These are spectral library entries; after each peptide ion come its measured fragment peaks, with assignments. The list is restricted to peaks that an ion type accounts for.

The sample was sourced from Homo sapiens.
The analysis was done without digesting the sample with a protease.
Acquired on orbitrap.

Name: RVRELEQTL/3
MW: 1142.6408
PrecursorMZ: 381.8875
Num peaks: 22
86.097 68 immonium L/I
101.071 8 immonium Q
102.055 5 immonium E
112.087 2 immonium R-NH3
120.081 9 b2-NH3++
132.102 27 y1+
233.149 6 y2+
524.296 5 b4-NH3+
541.319 17 b4+
637.375 5 b5-NH3+
654.403 22 b5+
755.452 29 a6+
765.434 10 b6-H2O+
766.424 8 b6-NH3+
783.443 100 b6+
883.510 37 a7+
894.477 9 b7-NH3+
911.505 78 b7+
984.554 60 a8+
994.541 29 b8-H2O+
1012.551 13 b8+
1143.649 18 p+
Chance of being right: 0.99

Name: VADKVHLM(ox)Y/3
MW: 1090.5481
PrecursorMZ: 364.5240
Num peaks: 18
84.081 10 immonium K-NH3
86.097 54 immonium L/I
110.071 12 immonium H
136.076 100 immonium Y
143.118 16 a2+
171.113 8 b2+
182.081 16 y1+
265.117 7 y2-CH4SO+
325.683 4 b6++
329.114 4 y2+
350.218 3 int. VHL
396.223 3 b4-H2O+
414.234 4 b4+
480.253 4 int. DKVH
497.256 5 int. VHLM(ox)
614.327 7 y5-CH4SO+
650.361 13 b6+
928.487 23 y8-CH4SO+
Chance of being right: 0.99

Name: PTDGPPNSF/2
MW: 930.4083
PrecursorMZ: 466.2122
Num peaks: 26
70.064 100 immonium P
74.061 7 immonium T
87.055 4 immonium N
120.081 66 immonium F
127.087 6 int. GP-CO
155.081 8 int. GP
166.086 58 y1+
171.112 9 a2+
199.107 7 b2+
202.081 4 int. NS
212.102 9 int. PN
235.107 9 y2-H2O+
253.118 25 y2+
270.108 3 int. DGP
309.155 8 int. PPN
314.132 4 b3+
349.149 3 y3-H2O+
371.156 24 b4+
447.185 6 y4-NH3+
450.199 9 b5-H2O+
468.209 38 b5+
544.238 4 y5-NH3+
565.259 11 b6+
662.275 6 b7-NH3+
679.301 11 b7+
748.323 3 b8-H2O+
Chance of being right: 0.99

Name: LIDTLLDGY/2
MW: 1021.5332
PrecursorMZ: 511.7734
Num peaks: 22
86.097 100 immonium L/I
136.075 67 immonium Y
182.081 63 y1+
199.180 33 a2+
215.138 6 int. TL
217.082 9 int. DT
227.175 17 b2+
229.119 8 int. ID
239.103 39 y2+
286.139 5 int. LDG
312.155 28 int. IDT-H2O
328.222 2 int. TLL
330.165 24 int. IDT
336.119 9 y3-H2O+
342.202 11 b3+
354.127 4 y3+
425.239 23 b4-H2O+
443.250 34 b4+
449.200 5 y4-H2O+
528.337 5 a5+
538.323 10 b5-H2O+
556.334 9 b5+
Chance of being right: 0.99